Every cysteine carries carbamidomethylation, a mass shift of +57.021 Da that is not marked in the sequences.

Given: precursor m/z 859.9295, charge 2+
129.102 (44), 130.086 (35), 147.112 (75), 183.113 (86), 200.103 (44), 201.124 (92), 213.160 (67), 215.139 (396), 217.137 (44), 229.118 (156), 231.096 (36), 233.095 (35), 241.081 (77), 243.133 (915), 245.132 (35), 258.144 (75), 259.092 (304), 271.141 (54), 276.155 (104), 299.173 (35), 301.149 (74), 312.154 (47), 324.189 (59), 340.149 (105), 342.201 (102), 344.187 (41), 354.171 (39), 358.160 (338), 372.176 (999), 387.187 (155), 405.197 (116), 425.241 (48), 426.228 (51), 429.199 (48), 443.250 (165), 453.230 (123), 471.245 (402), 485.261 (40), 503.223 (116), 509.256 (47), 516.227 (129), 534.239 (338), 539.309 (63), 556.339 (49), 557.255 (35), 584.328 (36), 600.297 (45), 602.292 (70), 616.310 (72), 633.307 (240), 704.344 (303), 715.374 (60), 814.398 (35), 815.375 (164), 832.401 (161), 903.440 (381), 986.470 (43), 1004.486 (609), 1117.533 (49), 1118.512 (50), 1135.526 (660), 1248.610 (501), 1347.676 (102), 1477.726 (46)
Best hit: IEEVLMTAQAVEEEK (prob. 0.99)
Theoretical neutral mass: 1717.8444 Da
Share of listed intensity explained: 90%
Backbone bonds with an ion: 13 of 14
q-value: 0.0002
Measured neutral mass: 1717.844 Da
Order taken from the database: I1-E2
What each peak is: 129.102 [y1-H2O] | 130.086 [y1-NH3] | 147.112 [y1] | 200.103 [int. AQ] | 201.124 [int. EV-CO] | 213.160 [int. VL] | 215.139 [a2] | 217.137 [int. LM-CO] | 229.118 [int. EV] | 231.096 [int. EE-CO] | 233.095 [int. MT] | 241.081 [int. EE-H2O] | 243.133 [b2] | 245.132 [int. LM] | 258.144 [y2-H2O] | 259.092 [int. EE] | 271.141 [int. AQA] | 276.155 [y2] | 299.173 [int. QAV] | 301.149 [int. TAQ] | 324.189 [int. EVL-H2O] | 340.149 [int. EEV-H2O] | 342.201 [int. EVL] | 358.160 [int. EEV] | 372.176 [b3] | 387.187 [y3-H2O] | 405.197 [y3] | 429.199 [int. AVEE] | 443.250 [a4] | 453.230 [b4-H2O] | 471.245 [b4] | 516.227 [y4-H2O] | 534.239 [y4] | 584.328 [b5] | 633.307 [y5] | 704.344 [y6] | 715.374 [b6] | 814.398 [y7-H2O] | 815.375 [y7-NH3] | 832.401 [y7] | 903.440 [y8] | 986.470 [y9-H2O] | 1004.486 [y9] | 1135.526 [y10] | 1248.610 [y11] | 1347.676 [y12]

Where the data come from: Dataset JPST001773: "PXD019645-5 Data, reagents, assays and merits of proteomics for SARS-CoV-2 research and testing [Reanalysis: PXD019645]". The protein sample was treated with trypsin for digestion. Which instrument? Orbitrap Fusion Lumos.